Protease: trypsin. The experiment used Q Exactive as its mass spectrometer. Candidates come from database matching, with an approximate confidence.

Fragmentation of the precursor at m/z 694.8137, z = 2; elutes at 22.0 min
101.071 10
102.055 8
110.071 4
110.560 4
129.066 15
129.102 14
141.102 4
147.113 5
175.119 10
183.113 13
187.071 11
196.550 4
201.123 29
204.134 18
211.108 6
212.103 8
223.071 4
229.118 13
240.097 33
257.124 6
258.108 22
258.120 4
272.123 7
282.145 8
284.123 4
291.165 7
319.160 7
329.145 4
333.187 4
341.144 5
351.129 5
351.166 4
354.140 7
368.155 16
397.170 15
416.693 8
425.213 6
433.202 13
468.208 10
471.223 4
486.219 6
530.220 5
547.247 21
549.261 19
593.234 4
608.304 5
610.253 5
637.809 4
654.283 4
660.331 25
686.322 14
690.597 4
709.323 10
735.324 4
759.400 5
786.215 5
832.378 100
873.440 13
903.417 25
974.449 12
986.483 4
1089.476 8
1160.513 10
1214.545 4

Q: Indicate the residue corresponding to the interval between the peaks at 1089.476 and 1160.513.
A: With a residue mass of 71.037, alanine (A) matches the gap of 71.037.

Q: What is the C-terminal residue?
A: The residue is arginine (R).

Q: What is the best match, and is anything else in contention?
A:
  EVADAAPADSEASR 90%

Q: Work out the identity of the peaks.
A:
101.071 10 ?
102.055 8 a1
110.071 4 ?
110.560 4 ?
129.066 15 ?
129.102 14 ?
141.102 4 ?
147.113 5 ?
175.119 10 y1
183.113 13 ?
187.071 11 int AD
196.550 4 ?
201.123 29 a2
204.134 18 ?
211.108 6 b2-H2O
212.103 8 ?
223.071 4 ?
229.118 13 b2
240.097 33 ?
257.124 6 ?
258.108 22 int ADA
258.120 4 ?
272.123 7 ?
282.145 8 b3-H2O
284.123 4 int PAD
291.165 7 ?
319.160 7 ?
329.145 4 int ADAA
333.187 4 y3
341.144 5 ?
351.129 5 ?
351.166 4 ?
354.140 7 ?
368.155 16 ?
397.170 15 b4-H2O
416.693 8 y8²⁺
425.213 6 ?
433.202 13 ?
468.208 10 b5-H2O
471.223 4 ?
486.219 6 b5
530.220 5 ?
547.247 21 ?
549.261 19 y5
593.234 4 ?
608.304 5 ?
610.253 5 ?
637.809 4 ?
654.283 4 ?
660.331 25 ?
686.322 14 ?
690.597 4 ?
709.323 10 ?
735.324 4 y7
759.400 5 ?
786.215 5 ?
832.378 100 y8
873.440 13 ?
903.417 25 y9
974.449 12 y10
986.483 4 ?
1089.476 8 y11
1160.513 10 y12
1214.545 4 ?

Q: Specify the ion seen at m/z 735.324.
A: m/z 735.324 is assigned as y7, that is, the last 7 residues (ADSEASR), charge 1+.

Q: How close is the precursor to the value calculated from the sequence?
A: m/z (calc) = 694.8181; error = -6.3 ppm.